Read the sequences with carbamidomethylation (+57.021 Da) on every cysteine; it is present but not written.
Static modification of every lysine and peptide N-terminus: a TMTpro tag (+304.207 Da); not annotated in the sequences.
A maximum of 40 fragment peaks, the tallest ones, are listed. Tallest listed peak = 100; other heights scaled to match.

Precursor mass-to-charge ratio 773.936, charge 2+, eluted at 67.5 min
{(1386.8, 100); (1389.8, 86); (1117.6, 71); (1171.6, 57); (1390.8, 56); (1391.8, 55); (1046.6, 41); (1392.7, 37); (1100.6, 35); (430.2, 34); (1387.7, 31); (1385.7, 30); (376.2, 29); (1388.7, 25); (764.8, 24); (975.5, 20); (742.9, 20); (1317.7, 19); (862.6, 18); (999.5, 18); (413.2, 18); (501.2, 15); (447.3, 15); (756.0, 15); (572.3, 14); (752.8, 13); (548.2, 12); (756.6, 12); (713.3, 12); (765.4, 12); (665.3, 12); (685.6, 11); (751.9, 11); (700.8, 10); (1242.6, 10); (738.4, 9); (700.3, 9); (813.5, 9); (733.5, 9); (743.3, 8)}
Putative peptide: AATWQLAAPGTR
Chance of being right: 99%
Theoretical neutral mass: 1545.8588 Da | Explained intensity: 43% | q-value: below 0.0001 | Protein: L-fuco-beta-pyranose dehydrogenase (KY5_1503, A0A291Q473) | Organism: Streptomyces formicae | Precursor neutral mass: 1545.857 Da | Order taken from the database: P9-R12
Annotated peaks: 430.2 y4; 501.2 y5; 572.3 y6; 685.6 y7; 813.5 y8; 999.5 y9; 1100.6 y10; 1171.6 y11; 376.2 b1; 447.3 b2; 548.2 b3; 862.6 b5; 975.5 b6; 1046.6 b7; 1117.6 b8; 413.2 y4-17; 764.8 prec-18^2+

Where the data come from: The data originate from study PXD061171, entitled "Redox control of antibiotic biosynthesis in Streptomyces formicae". Sample origin: Streptomyces formicae. Experimental condition: material: whole-cell biomass; medium: SFM agar; time: 5 days growth. enzyme=trypsin. For these measurements the instrument was Orbitrap Eclipse and fragmentation was done by CID. MS2 resolution: low (0.5 m/z tolerance).